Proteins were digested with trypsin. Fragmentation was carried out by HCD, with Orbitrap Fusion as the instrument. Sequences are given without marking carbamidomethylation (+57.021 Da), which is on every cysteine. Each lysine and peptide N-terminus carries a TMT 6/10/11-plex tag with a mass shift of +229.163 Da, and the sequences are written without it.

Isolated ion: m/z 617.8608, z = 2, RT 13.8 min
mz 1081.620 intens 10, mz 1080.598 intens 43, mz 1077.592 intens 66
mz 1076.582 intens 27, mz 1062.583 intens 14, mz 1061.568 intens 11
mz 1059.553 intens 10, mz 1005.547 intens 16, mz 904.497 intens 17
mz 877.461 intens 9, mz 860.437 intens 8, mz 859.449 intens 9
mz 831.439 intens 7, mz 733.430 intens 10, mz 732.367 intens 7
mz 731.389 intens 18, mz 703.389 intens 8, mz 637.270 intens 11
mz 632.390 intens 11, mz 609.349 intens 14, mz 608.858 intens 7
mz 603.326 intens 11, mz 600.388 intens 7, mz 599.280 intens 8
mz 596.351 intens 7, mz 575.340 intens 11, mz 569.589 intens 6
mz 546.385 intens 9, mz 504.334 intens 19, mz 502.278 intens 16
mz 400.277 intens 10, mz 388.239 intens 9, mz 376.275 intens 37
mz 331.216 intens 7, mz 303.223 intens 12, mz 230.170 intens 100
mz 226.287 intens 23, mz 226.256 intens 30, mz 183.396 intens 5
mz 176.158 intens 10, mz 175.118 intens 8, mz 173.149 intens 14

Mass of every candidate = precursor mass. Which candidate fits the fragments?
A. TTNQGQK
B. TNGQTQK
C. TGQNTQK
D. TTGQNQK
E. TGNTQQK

Result: E, TGNTQQK. b and y ions matched in the spectrum: 6 for A, 8 for B, 7 for C, 6 for D and 11 for E.

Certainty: 99%
Fragment ions: cleaved tag (230.170); a1 (303.223); b1 (331.216); y1 (376.275); b2 (388.239); b3 (502.278); y2 (504.334); b4 (603.326); prec-H2O 2+ (608.858); prec-NH3 2+ (609.349); y3 (632.390); a5 (703.389); b5 (731.389); y4 (733.430); b6 (859.449); y6 (904.497)